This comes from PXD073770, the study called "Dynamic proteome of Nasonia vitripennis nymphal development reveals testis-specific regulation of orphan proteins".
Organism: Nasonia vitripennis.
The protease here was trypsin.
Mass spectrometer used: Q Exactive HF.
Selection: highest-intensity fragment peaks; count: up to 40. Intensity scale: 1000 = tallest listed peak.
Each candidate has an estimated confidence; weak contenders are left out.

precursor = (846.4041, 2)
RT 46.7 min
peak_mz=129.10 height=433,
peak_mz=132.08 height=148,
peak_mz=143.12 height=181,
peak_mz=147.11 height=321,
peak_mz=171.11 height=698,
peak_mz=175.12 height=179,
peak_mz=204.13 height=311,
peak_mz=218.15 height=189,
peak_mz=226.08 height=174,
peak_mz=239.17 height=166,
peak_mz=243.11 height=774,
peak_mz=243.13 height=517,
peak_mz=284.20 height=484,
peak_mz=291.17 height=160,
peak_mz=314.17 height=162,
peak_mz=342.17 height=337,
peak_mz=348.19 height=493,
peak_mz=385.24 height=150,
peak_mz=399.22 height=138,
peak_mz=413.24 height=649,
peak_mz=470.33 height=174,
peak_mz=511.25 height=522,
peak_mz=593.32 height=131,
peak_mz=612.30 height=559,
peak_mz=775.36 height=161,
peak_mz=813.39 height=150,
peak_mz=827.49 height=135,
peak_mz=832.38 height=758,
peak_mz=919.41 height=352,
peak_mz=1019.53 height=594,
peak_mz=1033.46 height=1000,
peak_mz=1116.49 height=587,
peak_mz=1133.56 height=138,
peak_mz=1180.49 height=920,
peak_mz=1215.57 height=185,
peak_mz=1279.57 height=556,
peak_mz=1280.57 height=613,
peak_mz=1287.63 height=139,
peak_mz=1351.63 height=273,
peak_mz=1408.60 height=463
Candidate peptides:
1. VAIEVM(ox)NSGYTYGSGK | very strong, 99%
Theoretical neutral mass: 1690.7872 Da
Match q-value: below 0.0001
Source protein: ATP synthase subunit gamma (100115633, A0A7M6UG97)
Residues: 167-182
Species: Nasonia vitripennis
Observed mass: 1690.794 Da
Order not shown by the fragments: V1-A2
Identified fragments:
y1-H2O	129.10
a2	143.12
y1	147.11
b2	171.11
y2	204.13
int(IE)	243.13
b3	284.20
y3	291.17
int(AIE)	314.17
y4	348.19
a4	385.24
b4	413.24
y5	511.25
y6	612.30
y7	775.36
y8	832.38
y9	919.41
y10	1033.46
y11-CH4SO	1116.49
y11	1180.49
y12	1279.57
y12 iso1	1280.57
y13	1408.60
Likely co-fragmented peptide: NQVAM(ox)NPNNTIFDAK, charge 2, m/z 846.90; its peaks: y2 218.15, b2 243.11, b3 342.17, y5 593.32, y10 1133.56, y12 1351.63